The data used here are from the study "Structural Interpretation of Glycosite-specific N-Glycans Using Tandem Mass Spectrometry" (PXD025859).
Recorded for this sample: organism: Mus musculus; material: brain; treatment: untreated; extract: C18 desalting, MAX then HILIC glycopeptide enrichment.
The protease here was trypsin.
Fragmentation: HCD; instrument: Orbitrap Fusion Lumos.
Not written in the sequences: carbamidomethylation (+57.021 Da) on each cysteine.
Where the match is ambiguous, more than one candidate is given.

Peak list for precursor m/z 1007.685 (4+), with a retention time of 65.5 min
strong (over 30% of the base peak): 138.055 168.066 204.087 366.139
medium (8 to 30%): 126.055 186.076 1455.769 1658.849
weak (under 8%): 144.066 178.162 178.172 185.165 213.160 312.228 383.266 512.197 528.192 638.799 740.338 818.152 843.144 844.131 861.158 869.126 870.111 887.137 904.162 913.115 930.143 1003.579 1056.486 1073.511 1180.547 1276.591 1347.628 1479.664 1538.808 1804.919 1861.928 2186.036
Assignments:
HexNAc fragment 138.055
HexNAc 204.087
HexNAc-2H2O 168.066
HexHexNAc 366.139
HexNAc-H2O 186.076
Y1 1658.849
Y0 1455.769
HexHexNAcFuc 512.197
HexNAc fragment 144.066
b2 213.160
b3 312.228
y10 1073.511
Y1+Fuc 1804.919
y10-NH3 1056.486
a2 185.165
Hex2HexNAc 528.192
Y2 1861.928
b4 383.266
Y4 2186.036
Putative peptide: VLVAPPSEEANTTK with an N-glycan of about 2571 Da, composition not settled, taking the precursor as the M+1 isotope peak
Conf.: 0.90